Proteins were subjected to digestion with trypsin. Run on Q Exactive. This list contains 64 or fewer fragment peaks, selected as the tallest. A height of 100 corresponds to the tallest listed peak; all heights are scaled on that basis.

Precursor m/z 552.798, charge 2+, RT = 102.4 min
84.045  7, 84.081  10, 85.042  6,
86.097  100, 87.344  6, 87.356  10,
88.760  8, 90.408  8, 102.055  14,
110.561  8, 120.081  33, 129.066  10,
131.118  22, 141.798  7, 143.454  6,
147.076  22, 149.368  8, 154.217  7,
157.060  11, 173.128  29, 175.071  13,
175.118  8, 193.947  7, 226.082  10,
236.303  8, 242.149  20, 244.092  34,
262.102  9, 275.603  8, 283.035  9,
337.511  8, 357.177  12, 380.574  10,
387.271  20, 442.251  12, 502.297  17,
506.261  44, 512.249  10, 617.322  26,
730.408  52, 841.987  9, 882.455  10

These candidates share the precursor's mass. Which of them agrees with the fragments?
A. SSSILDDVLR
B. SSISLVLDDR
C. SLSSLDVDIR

Choice A, SSSILDDVLR. Count of matched b and y ions: 7 for A, 4 for B and 4 for C.

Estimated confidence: 0.99
Peak annotations: 175.12 y1, 387.27 y3, 502.30 y4, 617.32 y5, 730.41 y6, 175.07 b2, 262.10 b3, 157.06 b2-18, 244.09 b3-18, 357.18 b4-18, 147.08 a2, 86.10 imm. L/I